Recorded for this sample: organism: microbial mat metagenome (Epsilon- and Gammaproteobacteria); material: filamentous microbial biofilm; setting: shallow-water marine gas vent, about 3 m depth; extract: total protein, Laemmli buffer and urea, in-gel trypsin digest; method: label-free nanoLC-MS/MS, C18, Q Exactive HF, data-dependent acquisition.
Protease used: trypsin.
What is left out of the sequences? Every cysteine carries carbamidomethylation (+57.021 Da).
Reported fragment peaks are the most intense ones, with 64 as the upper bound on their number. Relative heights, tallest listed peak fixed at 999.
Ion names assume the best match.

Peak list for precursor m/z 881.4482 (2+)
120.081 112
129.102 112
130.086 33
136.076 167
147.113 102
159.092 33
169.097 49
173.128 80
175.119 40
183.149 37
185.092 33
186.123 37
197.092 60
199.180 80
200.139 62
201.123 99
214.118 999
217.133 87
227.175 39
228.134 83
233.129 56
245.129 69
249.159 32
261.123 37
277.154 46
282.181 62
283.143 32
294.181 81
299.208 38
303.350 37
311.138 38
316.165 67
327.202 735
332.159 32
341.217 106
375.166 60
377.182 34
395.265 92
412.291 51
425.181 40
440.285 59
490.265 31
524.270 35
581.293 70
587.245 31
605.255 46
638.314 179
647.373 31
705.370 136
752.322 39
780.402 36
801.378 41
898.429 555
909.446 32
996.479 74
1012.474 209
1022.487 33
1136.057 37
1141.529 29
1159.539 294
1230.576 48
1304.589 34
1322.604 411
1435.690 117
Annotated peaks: 147.113 [y1 +K], 294.181 [y2 +F], 524.270 [y4 +TE], 581.293 [y5 +G], 638.314 [y6 +G], 801.378 [y7 +Y], 898.429 [y8 +P], 1012.474 [y9 +N], 1159.539 [y10 +F], 1322.604 [y11 +Y], 1435.690 [y12 +I], 214.118 [b2 +VN], 327.202 [b3 +L], 440.285 [b4 +I], 129.102 [y1-H2O], 130.086 [y1-NH3], 277.154 [y2-NH3], 1141.529 [y10-H2O], 1304.589 [y11-H2O], 197.092 [b2-NH3], 186.123 [a2], 299.208 [a3], 412.291 [a4], 199.180 [internal LI-CO], 200.139 [internal NL-CO], 227.175 [internal LI], 228.134 [internal NL], 233.129 [internal PY-CO], 261.123 [internal PY], 283.143 [internal YF-CO], 311.138 [internal YF], 341.217 [internal NLI], 375.166 [internal NPY], 425.181 [internal YFN], 605.255 [internal PYGGTE], 120.081 [immonium F], 136.076 [immonium Y]
Suggested sequence: VNLIYFNPYGGTEFK
Reliability: 99%
Elemental formula: C85H120N18O23
Monoisotopic mass: 1760.8774 Da
Bonds covered: 12 of 14
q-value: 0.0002